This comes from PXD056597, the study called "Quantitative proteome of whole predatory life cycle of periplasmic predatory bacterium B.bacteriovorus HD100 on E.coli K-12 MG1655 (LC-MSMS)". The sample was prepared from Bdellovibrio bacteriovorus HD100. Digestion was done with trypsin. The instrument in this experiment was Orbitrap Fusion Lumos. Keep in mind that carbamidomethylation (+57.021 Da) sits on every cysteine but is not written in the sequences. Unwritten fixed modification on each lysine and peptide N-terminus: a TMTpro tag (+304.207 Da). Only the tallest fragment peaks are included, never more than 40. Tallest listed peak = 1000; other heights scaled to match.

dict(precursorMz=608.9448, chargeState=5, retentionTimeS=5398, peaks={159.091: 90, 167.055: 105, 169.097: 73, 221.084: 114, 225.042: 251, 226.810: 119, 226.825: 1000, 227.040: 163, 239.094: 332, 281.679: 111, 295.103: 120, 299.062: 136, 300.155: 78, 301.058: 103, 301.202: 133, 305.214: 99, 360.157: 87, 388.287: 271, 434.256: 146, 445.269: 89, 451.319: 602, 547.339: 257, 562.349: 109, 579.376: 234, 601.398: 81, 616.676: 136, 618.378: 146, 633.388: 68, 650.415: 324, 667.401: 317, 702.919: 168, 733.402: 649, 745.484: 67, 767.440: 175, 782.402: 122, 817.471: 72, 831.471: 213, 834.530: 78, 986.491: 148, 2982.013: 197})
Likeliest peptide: EIADPAKAEQWMLDALAQK 65%; else EIADPAKAEQWMIDALAQK 35%
The I/L forms fit the peaks equally well.
Neutral mass: 3039.688 Da
Peak labels (first sequence):
mz,ion
159.091,imm(W)
169.097,internal PA
281.679,y2-NH3 2+
300.155,internal IAD
305.214,intact tag
360.157,internal MLD
434.256,b1
451.319,y1
547.339,b2
562.349,y2-NH3
579.376,y2
601.398,internal PAK
618.378,b3
633.388,y3-NH3
650.415,y3
667.401,b7 2+
702.919,b8 2+
733.402,b4
745.484,y4-H2O
767.440,b9 2+
831.471,b10 2+
834.530,y5